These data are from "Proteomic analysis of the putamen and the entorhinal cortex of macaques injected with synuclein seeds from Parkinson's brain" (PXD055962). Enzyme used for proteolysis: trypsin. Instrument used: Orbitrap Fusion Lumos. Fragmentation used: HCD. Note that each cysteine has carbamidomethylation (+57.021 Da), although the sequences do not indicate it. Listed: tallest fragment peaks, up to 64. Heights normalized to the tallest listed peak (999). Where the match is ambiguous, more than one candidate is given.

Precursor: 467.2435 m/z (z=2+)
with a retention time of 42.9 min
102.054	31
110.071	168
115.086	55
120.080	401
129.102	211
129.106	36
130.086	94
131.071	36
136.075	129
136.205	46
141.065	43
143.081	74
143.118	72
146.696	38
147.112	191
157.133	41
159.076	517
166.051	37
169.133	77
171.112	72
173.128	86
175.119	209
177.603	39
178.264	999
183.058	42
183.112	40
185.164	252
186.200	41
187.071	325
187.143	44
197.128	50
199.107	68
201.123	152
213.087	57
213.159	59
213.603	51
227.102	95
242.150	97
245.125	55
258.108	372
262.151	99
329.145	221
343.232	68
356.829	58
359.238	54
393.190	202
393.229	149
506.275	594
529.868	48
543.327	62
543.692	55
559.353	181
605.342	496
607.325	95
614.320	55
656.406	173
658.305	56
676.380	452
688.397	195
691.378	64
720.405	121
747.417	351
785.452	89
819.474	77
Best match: DAAAVLMSR
Assignment confidence: high, 99%
Modified residues: none; Monoisotopic mass: 932.4750 Da; Backbone bonds with an ion: 7 of 8; From protein: Tubulin-specific chaperone D (TBCD, A0A096NTQ7); Residues: 205-213; Order not shown by the fragments: D1-A2
Interpreted peaks:
102.054	31 unassigned
110.071	168 unassigned
115.086	55 int. AA-CO
120.080	401 unassigned
129.102	211 unassigned
129.106	36 unassigned
130.086	94 unassigned
131.071	36 unassigned
136.075	129 unassigned
136.205	46 unassigned
141.065	43 unassigned
143.081	74 int. AA
143.118	72 int. AV-CO
146.696	38 unassigned
147.112	191 unassigned
157.133	41 unassigned
159.076	517 a2
166.051	37 unassigned
169.133	77 unassigned
171.112	72 int. AV
173.128	86 unassigned
175.119	209 y1
177.603	39 unassigned
178.264	999 unassigned
183.058	42 unassigned
183.112	40 unassigned
185.164	252 int. VL-CO
186.200	41 unassigned
187.071	325 b2
187.143	44 unassigned
197.128	50 unassigned
199.107	68 unassigned
201.123	152 unassigned
213.087	57 unassigned
213.159	59 int. VL
213.603	51 unassigned
227.102	95 unassigned
242.150	97 int. AAV
245.125	55 y2-NH3
258.108	372 b3
262.151	99 y2
329.145	221 b4
343.232	68 unassigned
356.829	58 unassigned
359.238	54 unassigned
393.190	202 y3
393.229	149 unassigned
506.275	594 y4
529.868	48 unassigned
543.327	62 unassigned
543.692	55 unassigned
559.353	181 unassigned
605.342	496 y5
607.325	95 unassigned
614.320	55 unassigned
656.406	173 unassigned
658.305	56 unassigned
676.380	452 y6
688.397	195 unassigned
691.378	64 unassigned
720.405	121 unassigned
747.417	351 y7
785.452	89 unassigned
819.474	77 unassigned
Likely interfering peptide: FPETVLAR (2+), giving y3 359.238, y5 559.353, y6 688.397, y7 785.452